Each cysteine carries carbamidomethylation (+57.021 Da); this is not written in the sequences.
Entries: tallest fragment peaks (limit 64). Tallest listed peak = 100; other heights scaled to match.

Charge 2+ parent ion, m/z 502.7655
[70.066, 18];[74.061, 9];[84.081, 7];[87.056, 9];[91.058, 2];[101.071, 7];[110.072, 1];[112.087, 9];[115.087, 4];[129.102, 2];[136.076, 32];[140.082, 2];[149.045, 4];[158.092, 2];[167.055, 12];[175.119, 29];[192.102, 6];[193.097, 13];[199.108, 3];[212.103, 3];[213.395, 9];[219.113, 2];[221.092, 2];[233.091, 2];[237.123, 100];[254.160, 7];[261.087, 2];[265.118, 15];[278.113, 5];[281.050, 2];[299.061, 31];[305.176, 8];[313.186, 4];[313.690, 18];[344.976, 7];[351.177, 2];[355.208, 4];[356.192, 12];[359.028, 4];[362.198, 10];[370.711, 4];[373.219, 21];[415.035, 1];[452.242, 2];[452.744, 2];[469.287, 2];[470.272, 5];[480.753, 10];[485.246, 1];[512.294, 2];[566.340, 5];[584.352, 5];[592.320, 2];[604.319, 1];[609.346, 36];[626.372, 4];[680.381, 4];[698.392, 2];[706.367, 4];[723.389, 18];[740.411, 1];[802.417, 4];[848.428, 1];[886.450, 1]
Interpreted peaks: 175.119 = y1, 373.219 = y3, 626.372 = y5, 313.690 = y5 2+, 740.411 = y6, 370.711 = y6 2+, 452.242 = y7 2+, 265.118 = b2, 158.092 = y1-NH3, 355.208 = y3-H2O, 356.192 = y3-NH3, 512.294 = y4-NH3, 609.346 = y5-NH3, 305.176 = y5-NH3 2+, 723.389 = y6-NH3, 362.198 = y6-NH3 2+, 886.450 = y7-NH3, 74.061 = a1, 237.123 = a2, 199.108 = internal PT, 212.103 = internal NP, 254.160 = internal PR, 278.113 = internal YN, 70.066 = P immonium, 87.056 = N immonium, 112.087 = R-NH3 immonium, 136.076 = Y immonium, 452.744 = y7 2+ M+1
Interpretation: TYNPRPTR
Chance of being right: 99%
Modifications: none
Explained intensity: 69%
Protein match: Pyruvate kinase 1 (CDC19, P00549)
Neutral mass: 1003.516 Da
Order not fixed by the main ion series: P4-R5, P6-T7

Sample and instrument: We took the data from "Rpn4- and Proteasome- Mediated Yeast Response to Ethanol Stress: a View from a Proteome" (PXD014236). The sample analysed here came from Saccharomyces cerevisiae. Baker's yeast strains (wild type, RPN4 deletion, and reduced-proteasome PRE1 promoter mutant) were exposed briefly to ethanol. The proteomes were compared to see how the ubiquitin-proteasome system and Rpn4 shape the ethanol stress response. Cells lysed by sonication in ProteaseMAX, reduced, alkylated, trypsin digested, desalted on Oasis HLB. Nano LC C18 (120 min gradient) on Q Exactive HF, DDA top 15. Recorded for this sample: medium: YPD. Proteins were cut into peptides with trypsin. Data acquired on Q Exactive HF.